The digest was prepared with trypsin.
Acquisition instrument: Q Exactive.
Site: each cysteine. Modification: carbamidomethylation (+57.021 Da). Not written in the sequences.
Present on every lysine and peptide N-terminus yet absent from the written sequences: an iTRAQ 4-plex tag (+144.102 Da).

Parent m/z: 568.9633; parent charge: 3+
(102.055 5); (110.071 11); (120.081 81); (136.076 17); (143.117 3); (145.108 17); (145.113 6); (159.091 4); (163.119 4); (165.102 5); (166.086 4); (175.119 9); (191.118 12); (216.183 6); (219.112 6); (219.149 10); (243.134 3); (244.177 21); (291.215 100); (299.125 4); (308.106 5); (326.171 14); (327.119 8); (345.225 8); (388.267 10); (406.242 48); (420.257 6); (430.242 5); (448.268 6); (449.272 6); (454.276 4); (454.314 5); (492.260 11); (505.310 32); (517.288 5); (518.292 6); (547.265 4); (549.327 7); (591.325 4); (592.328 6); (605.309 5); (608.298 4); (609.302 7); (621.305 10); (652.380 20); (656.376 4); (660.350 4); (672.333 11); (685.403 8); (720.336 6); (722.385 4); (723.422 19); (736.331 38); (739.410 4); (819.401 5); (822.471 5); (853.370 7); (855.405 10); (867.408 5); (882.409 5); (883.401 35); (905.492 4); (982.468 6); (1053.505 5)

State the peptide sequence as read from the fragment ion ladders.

The uncharged mass of the precursor at m/z 568.9633 (3+) is 1703.868 Da.

For the y series, read from the C-terminus and start from water plus a proton (19.018):
y1 291.215: +272.197 = K(+144.10)
y2 406.242: +115.027 = D
y3 505.310: +99.068 = V
y4 652.380: +147.070 = F
y5 723.422: +71.042 = A
Step from the final y ion to the whole peptide (MH+): 981.45 = an open gap

b series from the N-terminal end, starting value H+ (1.007):
b2 345.225: +344.218 = a gap, perhaps L/I + S, or T + V, after taking off the terminal +144.10
b3 492.260: +147.035 = M(+15.99)
b4 621.305: +129.045 = E
b5 736.331: +115.026 = maybe D
b6 883.401: +147.070 = F
b7 982.468: +99.067 = V
b8 1053.505: +71.037 = A

What the steps support is [gap 344.218]M[+15.9949]E[gap 115.026]FVAFVDK; they leave the rest open.

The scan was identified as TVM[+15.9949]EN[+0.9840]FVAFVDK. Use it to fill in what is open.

The gap of 344.218 is [+144.1021]-TV, calculated 344.218.
The gap of 115.026 is N[+0.9840], calculated 115.027.
Calculated mass 1703.868 Da; observed 1703.868 Da.

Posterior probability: 98%
Fragment assignments:
immonium E 102.055
immonium F 120.081
whole tag 145.108
int AF-CO 191.118
int AF 219.112
y1 291.215
b2 345.225
y2 406.242
b3 492.260
y3 505.310
b4 621.305
y4 652.380
b5-CH4SO 672.333
y5 723.422
b5 736.331
b6-CH4SO 819.401
a6 855.405
b6 883.401
b7 982.468
b8 1053.505